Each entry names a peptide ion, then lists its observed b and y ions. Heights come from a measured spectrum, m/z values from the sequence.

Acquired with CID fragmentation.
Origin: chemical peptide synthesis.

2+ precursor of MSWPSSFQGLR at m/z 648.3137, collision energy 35
219.080|14 [b2]
288.203|6 [y2]
345.224|33 [y3]
354.195|2 [y6++]
397.711|1 [y7++]
405.159|104 [b3]
446.238|121 [y8++]
473.283|26 [y4]
502.212|22 [b4]
539.277|743 [y9++]
582.793|27 [y10++]
589.244|13 [b5]
620.352|90 [y5]
676.276|9 [b6]
707.383|31 [y6]
794.416|66 [y7]
823.344|14 [b7]
891.468|1000 [y8]
951.403|21 [b8]
1008.424|3 [b9]
1077.548|43 [y9]
1121.508|21 [b10]
1164.580|15 [y10]

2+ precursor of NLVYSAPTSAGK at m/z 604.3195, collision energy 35
204.134|6 [y2]
228.134|130 [b2]
275.171|7 [y3]
316.174|1 [y7++]
327.203|503 [b3]
362.203|5 [y4]
441.222|3 [y9++]
463.251|8 [y5]
490.266|127 [b4]
547.298|17 [y11++]
560.304|162 [y6]
577.298|83 [b5]
631.341|131 [y7]
648.335|63 [b6]
718.373|218 [y8]
745.388|2 [b7]
846.436|7 [b8]
881.436|1000 [y9]
933.468|8 [b9]
980.505|374 [y10]
1004.505|18 [b10]
1061.526|7 [b11]

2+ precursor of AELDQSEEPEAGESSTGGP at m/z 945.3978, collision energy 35
314.171|5 [b3]
331.161|9 [y4]
418.193|8 [y5]
429.198|6 [b4]
505.225|43 [y6]
557.257|37 [b5]
634.268|9 [y7]
644.289|19 [b6]
691.289|113 [y8]
762.326|73 [y9]
773.331|154 [b7]
891.369|54 [y10]
902.374|759 [b8]
988.422|1000 [y11]
999.427|7 [b9]
1117.464|261 [y12]
1128.469|80 [b10]
1199.506|156 [b11]
1246.507|24 [y13]
1256.528|20 [b12]
1333.539|93 [y14]
1385.570|87 [b13]
1461.598|11 [y15]
1472.602|23 [b14]
1559.634|24 [b15]
1576.625|32 [y16]
1660.682|30 [b16]
1717.703|27 [b17]
1774.725|28 [b18]

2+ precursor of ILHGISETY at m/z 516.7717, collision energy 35
182.081|567 [y1]
211.132|5 [b4++]
227.175|19 [b2]
283.129|426 [y2]
364.234|53 [b3]
375.711|7 [b7++]
403.688|100 [y7++]
412.171|326 [y3]
421.256|28 [b4]
426.235|612 [b8++]
460.230|18 [y8++]
499.203|330 [y4]
534.340|362 [b5]
612.288|7 [y5]
621.372|75 [b6]
669.309|34 [y6]
750.414|485 [b7]
806.368|47 [y7]
851.462|1000 [b8]
919.452|14 [y8]

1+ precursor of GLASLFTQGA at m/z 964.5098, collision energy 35
275.135|6 [y3]
329.182|17 [b4]
376.183|52 [y4]
442.266|65 [b5]
523.251|295 [y5]
589.334|407 [b6]
636.335|146 [y6]
690.382|351 [b7]
723.367|136 [y7]
794.404|190 [y8]
818.441|1000 [b8]
875.462|549 [b9]
907.488|2 [y9]

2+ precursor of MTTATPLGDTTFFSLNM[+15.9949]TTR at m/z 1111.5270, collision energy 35
334.143|2 [b3]
377.214|20 [y3]
405.180|10 [b4]
506.228|108 [b5]
524.250|43 [y4]
603.281|9 [b6]
617.300|7 [y10++]
638.293|180 [y5]
716.365|43 [b7]
725.338|13 [y12++]
751.377|108 [y6]
773.386|24 [b8]
810.390|20 [y14++]
838.409|460 [y7]
858.917|750 [y15++]
888.413|93 [b9]
909.441|345 [y16++]
944.959|51 [y17++]
985.477|372 [y8]
989.461|78 [b10]
995.483|139 [y18++]
1090.509|66 [b11]
1132.546|183 [y9]
1233.593|194 [y10]
1237.577|81 [b12]
1334.641|213 [y11]
1384.645|118 [b13]
1449.668|116 [y12]
1471.677|25 [b14]
1506.689|289 [y13]
1584.761|38 [b15]
1619.773|28 [y14]
1698.804|60 [b16]
1716.826|1000 [y15]
1817.874|88 [y16]
1845.840|31 [b17]
1888.911|13 [y17]
1946.887|6 [b18]
1989.959|3 [y18]

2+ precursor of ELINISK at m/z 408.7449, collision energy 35
147.113|104 [y1]
234.145|826 [y2]
243.134|51 [b2]
287.682|174 [y5++]
344.224|9 [y6++]
347.229|404 [y3]
356.218|10 [b3]
461.272|1000 [y4]
470.261|2 [b4]
574.356|291 [y5]
583.345|16 [b5]
670.377|11 [b6]
687.440|5 [y6]

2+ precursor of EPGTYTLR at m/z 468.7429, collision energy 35
175.119|92 [y1]
227.103|56 [b2]
276.661|14 [y4++]
284.124|1 [b3]
288.203|164 [y2]
327.184|4 [y5++]
385.172|4 [b4]
389.251|1000 [y3]
404.222|9 [y7++]
548.235|5 [b5]
552.314|650 [y4]
649.283|3 [b6]
653.362|15 [y5]
710.383|116 [y6]
762.367|4 [b7]
807.436|17 [y7]

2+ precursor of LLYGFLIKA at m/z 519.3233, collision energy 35
218.150|72 [y2]
227.175|282 [b2]
296.197|4 [y5++]
331.234|34 [y3]
390.239|54 [b3]
406.239|98 [y7++]
444.318|47 [y4]
447.260|18 [b4]
462.781|18 [y8++]
474.799|293 [b8++]
591.386|49 [y5]
594.329|68 [b5]
648.408|118 [y6]
707.413|63 [b6]
811.471|1000 [y7]
820.497|309 [b7]
924.555|38 [y8]
948.592|17 [b8]

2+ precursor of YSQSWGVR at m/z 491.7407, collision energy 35
175.119|159 [y1]
251.103|328 [b2]
259.148|7 [y4++]
274.187|84 [y2]
331.209|634 [y3]
366.693|406 [y6++]
379.161|83 [b3]
410.209|104 [y7++]
466.193|206 [b4]
517.288|441 [y4]
604.320|1000 [y5]
652.273|134 [b5]
709.294|31 [b6]
732.379|948 [y6]
808.362|88 [b7]
819.411|285 [y7]

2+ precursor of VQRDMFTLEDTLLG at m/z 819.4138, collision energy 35
302.207|42 [y3]
384.235|50 [b3]
403.255|42 [y4]
496.255|4 [b8++]
499.262|55 [b4]
518.282|86 [y5]
618.290|58 [b10++]
630.303|142 [b5]
647.325|96 [y6]
668.814|318 [b11++]
705.850|92 [y12++]
725.356|745 [b12++]
760.409|163 [y7]
777.371|199 [b6]
781.898|1000 [b13++]
861.456|49 [y8]
878.419|126 [b7]
991.503|123 [b8]
1008.525|22 [y9]
1120.546|127 [b9]
1139.565|28 [y10]
1235.573|46 [b10]
1254.592|10 [y11]
1336.620|34 [b11]
1410.693|20 [y12]
1449.704|75 [b12]
1538.752|7 [y13]